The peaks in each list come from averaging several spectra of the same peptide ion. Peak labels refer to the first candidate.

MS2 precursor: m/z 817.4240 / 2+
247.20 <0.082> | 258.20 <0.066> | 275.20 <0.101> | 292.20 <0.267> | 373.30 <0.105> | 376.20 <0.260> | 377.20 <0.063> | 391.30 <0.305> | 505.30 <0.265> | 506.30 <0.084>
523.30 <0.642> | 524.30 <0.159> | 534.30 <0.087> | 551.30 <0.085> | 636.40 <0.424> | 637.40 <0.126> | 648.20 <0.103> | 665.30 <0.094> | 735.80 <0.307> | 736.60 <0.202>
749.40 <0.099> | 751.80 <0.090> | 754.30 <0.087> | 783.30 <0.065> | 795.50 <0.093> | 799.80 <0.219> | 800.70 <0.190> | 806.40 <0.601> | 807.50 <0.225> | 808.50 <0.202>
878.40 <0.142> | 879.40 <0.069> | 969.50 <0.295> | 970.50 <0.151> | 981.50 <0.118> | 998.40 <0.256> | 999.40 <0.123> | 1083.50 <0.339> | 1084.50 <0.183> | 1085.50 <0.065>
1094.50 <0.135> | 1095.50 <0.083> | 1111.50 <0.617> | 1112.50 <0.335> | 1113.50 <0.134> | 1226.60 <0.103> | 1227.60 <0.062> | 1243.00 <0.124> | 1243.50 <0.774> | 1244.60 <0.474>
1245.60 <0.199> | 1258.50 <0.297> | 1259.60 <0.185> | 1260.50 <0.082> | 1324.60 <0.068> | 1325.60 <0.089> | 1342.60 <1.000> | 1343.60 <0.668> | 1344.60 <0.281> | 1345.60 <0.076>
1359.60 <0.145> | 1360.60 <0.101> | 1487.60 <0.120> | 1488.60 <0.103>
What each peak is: 275.20 is y2, 376.20 is y3, 523.30 is y4, 636.40 is y5, 749.40 is y6, 806.40 is y7, 969.50 is y8, 1083.50 is y9, 1243.50 is y10, 1342.60 is y11, 735.80 is y12^2, 292.20 is b2, 391.30 is b3, 551.30 is b4, 665.30 is b5, 998.40 is b8, 1111.50 is b9, 1258.50 is b10, 1359.60 is b11, 1487.60 is b12, 258.20 is y2-NH3, 505.30 is y4-H2O, 1324.60 is y11-H2O, 1325.60 is y11-NH3, 373.30 is b3-H2O, 648.20 is b5-NH3, 1094.50 is b9-NH3, 377.20 is y3 13C, 506.30 is y4-H2O 13C, 524.30 is y4 13C, 637.40 is y5 13C, 807.50 is y7 13C, 970.50 is y8 13C, 999.40 is b8 13C, 1084.50 is y9 13C, 1095.50 is b9-NH3 13C, 1112.50 is b9 13C, 1244.60 is y10 13C, 1259.60 is b10 13C, 1343.60 is y11 13C, 1360.60 is b11 13C, 1488.60 is b12 13C
Rank 1: YKVC[+57.0215]NYGLIFTQK - near certain, 99%
Mods: carbamidomethylation on C4
Molecular formula: C76H116N18O20S
Theoretical neutral mass: 1632.8334 Da
Share of listed intensity explained: 80%
Bonds covered: 12 of 12
Order not shown by the fragments: none

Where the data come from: Taxon: Rattus norvegicus. Peptide fragmentation: CID. Low-resolution MS/MS; allow 0.5 m/z on fragment masses.